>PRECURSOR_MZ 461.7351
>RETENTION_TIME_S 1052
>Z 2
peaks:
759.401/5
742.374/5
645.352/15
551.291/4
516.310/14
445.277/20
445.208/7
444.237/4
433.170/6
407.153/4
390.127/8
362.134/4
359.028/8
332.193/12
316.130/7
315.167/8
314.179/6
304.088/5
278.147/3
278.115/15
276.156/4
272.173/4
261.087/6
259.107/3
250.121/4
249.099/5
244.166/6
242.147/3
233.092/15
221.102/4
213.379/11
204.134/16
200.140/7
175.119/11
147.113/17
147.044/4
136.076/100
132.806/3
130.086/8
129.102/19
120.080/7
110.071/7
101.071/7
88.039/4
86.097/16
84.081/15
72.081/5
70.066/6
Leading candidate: YNEALQGK [very strong, 99%]
Mods: none
Chemical formula: C40H63N11O14
Theoretical neutral mass: 921.4556 Da
Mass error: +0.1 ppm
Explained intensity: 67%
Backbone bonds with an ion: 7 of 7
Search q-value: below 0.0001
Residues the ladder does not order: none
Matched peaks:
| m/z | ion |
|---|---|
| 147.113 | y1 |
| 204.134 | y2 |
| 332.193 | y3 |
| 445.277 | y4 |
| 516.310 | y5 |
| 645.352 | y6 |
| 759.401 | y7 |
| 278.115 | b2 |
| 407.153 | b3 |
| 129.102 | y1-18 |
| 130.086 | y1-17 |
| 315.167 | y3-17 |
| 314.179 | y6-18^2 |
| 742.374 | y7-17 |
| 261.087 | b2-17 |
| 390.127 | b3-17 |
| 250.121 | a2 |
| 84.081 | K-17 immonium |
| 86.097 | L/I immonium |
| 101.071 | Q immonium |
| 136.076 | Y immonium |

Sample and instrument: Species sampled: Maribacter sp. MAR_2009_72. The sample: strain: MAR_2009_72 (DSM 29384); material: cells; medium: HaHa_100V with 0.3 g/L casamino acids; treatment: galactose; dose: 2 g/L; time: harvest at OD600 0.25. Proteins were digested with trypsin. Fragmentation by HCD; spectra measured on Q Exactive HF.